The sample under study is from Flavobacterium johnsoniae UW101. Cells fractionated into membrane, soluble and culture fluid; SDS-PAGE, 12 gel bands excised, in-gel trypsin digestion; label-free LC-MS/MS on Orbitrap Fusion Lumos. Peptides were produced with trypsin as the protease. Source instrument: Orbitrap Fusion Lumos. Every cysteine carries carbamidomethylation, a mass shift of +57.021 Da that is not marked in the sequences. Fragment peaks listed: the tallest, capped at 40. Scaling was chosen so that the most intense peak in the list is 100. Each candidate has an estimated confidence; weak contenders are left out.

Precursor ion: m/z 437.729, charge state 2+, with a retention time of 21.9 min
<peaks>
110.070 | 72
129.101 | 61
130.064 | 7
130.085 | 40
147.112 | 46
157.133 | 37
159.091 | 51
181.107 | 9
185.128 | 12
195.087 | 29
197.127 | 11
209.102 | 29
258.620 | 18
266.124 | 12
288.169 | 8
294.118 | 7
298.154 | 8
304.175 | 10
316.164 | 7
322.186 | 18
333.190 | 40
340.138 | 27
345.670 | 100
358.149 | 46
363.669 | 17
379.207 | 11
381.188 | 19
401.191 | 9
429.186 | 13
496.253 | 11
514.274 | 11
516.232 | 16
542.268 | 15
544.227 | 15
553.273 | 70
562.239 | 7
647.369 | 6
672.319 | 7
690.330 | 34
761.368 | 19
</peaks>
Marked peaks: 147.112 y1 +K | 333.190 y2 +W | 496.253 y3 +Y | 553.273 y4 +G | 690.330 y5 +H | 345.670 y5^2 | 761.368 y6 +A | 381.188 y6^2 | 185.128 b2 +LA | 322.186 b3 +H | 379.207 b4 +G | 542.268 b5 +Y | 129.101 y1-H2O | 130.085 y1-NH3 | 316.164 y2-NH3 | 304.175 b3-H2O | 157.133 a2 | 514.274 a5 | 181.107 internal AH-CO | 195.087 internal HG | 209.102 internal AH | 266.124 internal AHG | 358.149 internal HGY | 429.186 internal AHGY | 544.227 internal HGYW | 110.070 Imm-H | 159.091 Imm-W
First choice: LAHGYWK (prob. 0.99)
Mods: none
Elemental formula: C43H59N11O9
Theoretical neutral mass: 873.4497 Da
Matched intensity: 85%
Bonds covered: 6 of 6
Protein: Uncharacterized conserved protein UCP028846 (Fjoh_2716, A5FGD5)
Position in protein: 193-199
Species: Flavobacterium johnsoniae
Observed mass: 873.443 Da
Order not fixed by the main ion series: none